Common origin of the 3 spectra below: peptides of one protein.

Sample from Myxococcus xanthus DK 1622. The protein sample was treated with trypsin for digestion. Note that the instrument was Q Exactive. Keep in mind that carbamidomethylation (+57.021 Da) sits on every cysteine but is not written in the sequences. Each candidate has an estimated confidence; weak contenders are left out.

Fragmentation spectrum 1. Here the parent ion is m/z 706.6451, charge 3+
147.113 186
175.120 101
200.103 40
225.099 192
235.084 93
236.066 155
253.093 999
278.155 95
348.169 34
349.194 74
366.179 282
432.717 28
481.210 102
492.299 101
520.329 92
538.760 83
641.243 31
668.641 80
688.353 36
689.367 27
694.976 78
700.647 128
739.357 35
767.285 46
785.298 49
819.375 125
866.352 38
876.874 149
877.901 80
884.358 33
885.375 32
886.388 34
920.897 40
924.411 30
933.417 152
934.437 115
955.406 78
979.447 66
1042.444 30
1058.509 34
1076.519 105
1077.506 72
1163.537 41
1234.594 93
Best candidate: DHLDCGSVASPN(+0.98)RETEAMK 98%
What each peak is:
| m/z | ion |
|---|---|
| 147.113 | y1 +K |
| 278.155 | y2 +M |
| 349.194 | y3 +A |
| 432.717 | y7++ |
| 979.447 | y8 +N(+0.98) |
| 1076.519 | y9 +P |
| 538.760 | y9++ |
| 1163.537 | y10 +S |
| 1234.594 | y11 +A |
| 739.357 | y14++ +GSV |
| 819.375 | y15++ +C |
| 876.874 | y16++ +D |
| 933.417 | y17++ +L |
| 253.093 | b2 +DH |
| 366.179 | b3 +L |
| 481.210 | b4 +D |
| 641.243 | b5 +C |
| 785.298 | b7 +GS |
| 884.358 | b8 +V |
| 955.406 | b9 +A |
| 1042.444 | b10 +S |
| 885.375 | b16++ |
| 920.897 | b17++ +A |
| 1058.509 | y9-H2O |
| 924.411 | y17-H2O++ |
| 235.084 | b2-H2O |
| 348.169 | b3-H2O |
| 767.285 | b7-H2O |
| 866.352 | b8-H2O |
| 225.099 | a2 |
| 700.647 | parent-H2O+++ |

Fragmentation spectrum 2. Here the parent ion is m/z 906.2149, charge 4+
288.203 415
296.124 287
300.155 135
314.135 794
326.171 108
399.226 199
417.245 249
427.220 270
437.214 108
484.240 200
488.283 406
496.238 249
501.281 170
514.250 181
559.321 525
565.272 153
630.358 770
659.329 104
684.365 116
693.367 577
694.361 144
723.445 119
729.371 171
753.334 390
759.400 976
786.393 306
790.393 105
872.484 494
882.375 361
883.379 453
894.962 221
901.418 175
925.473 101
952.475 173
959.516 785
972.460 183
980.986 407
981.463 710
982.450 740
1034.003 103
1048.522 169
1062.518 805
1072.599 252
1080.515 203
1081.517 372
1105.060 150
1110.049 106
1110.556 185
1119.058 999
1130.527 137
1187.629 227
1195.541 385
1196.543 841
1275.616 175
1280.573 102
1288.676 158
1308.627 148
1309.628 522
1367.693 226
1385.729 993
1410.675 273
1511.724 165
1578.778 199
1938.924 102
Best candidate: GIKPDLVTDQTSAHDPLN(+0.98)GYIPTDLSLEAAAELR 95%
What each peak is:
| m/z | ion |
|---|---|
| 288.203 | y2 +LR |
| 417.245 | y3 +E |
| 488.283 | y4 +A |
| 559.321 | y5 +A |
| 630.358 | y6 +A |
| 759.400 | y7 +E |
| 872.484 | y8 +L |
| 959.516 | y9 +S |
| 1072.599 | y10 +L |
| 1187.629 | y11 +D |
| 1288.676 | y12 +T |
| 1385.729 | y13 +P |
| 693.367 | y13++ |
| 723.445 | b7 |
| 1578.778 | b15 |
| 894.962 | b17++ +PL |
| 952.475 | b18++ +N(+0.98) |
| 980.986 | b19++ +G |
| 1062.518 | b20++ +Y |
| 1119.058 | b21++ +I |
| 1275.616 | b24++ +PTD |
| 684.365 | y13-H2O++ |
| 1110.049 | b21-H2O++ |
| 1110.556 | b21-NH3++ |
| 296.124 | int(PTD-H2O) |
| 314.135 | int(PTD) |
| 326.171 | int(PDL) |
| 427.220 | int(IPTD) |
| 514.250 | int(PTDLS) |

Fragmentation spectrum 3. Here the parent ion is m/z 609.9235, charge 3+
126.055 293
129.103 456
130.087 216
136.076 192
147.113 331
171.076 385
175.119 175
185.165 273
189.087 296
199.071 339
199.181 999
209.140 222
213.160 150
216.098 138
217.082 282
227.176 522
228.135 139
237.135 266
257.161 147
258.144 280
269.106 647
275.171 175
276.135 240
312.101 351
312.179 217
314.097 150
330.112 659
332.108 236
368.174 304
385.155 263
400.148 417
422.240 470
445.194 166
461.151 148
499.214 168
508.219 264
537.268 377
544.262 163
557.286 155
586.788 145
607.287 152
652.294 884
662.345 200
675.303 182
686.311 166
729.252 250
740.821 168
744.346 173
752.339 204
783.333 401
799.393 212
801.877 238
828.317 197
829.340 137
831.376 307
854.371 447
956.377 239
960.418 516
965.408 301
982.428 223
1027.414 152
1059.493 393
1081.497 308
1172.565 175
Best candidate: ESMMMHVQAMN(+0.98)DFQK 99%
What each peak is:
| m/z | ion |
|---|---|
| 147.113 | y1 +K |
| 275.171 | y2 +Q |
| 422.240 | y3 +F |
| 537.268 | y4 +D |
| 652.294 | y5 +N(+0.98) |
| 783.333 | y6 +M |
| 854.371 | y7 +A |
| 982.428 | y8 +Q |
| 1081.497 | y9 +V |
| 675.303 | y11++ +MH |
| 740.821 | y12++ +M |
| 217.082 | b2 +ES |
| 129.103 | y1-H2O |
| 130.087 | y1-NH3 |
| 257.161 | y2-H2O |
| 258.144 | y2-NH3 |
| 965.408 | y8-NH3 |
| 199.071 | b2-H2O |
| 330.112 | b3-H2O |
| 461.151 | b4-H2O |
| 729.252 | b6-H2O |
| 828.317 | b7-H2O |
| 956.377 | b8-H2O |
| 1027.414 | b9-H2O |
| 189.087 | a2 |
| 368.174 | int(MHV) |
| 400.148 | int(MMH) |
| 499.214 | int(MMHV) |

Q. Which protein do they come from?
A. Urocanate hydratase (hutU, Q1D4A7).

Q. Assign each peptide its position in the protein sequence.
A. GIKPDLVTDQTSAHDPLNGYIPTDLSLEAAAELR (249-282), ESMMMHVQAMNDFQK (295-309), DHLDCGSVASPNRETEAMK (437-455).

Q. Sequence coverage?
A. Together they cover 68 out of 551 residues (12%).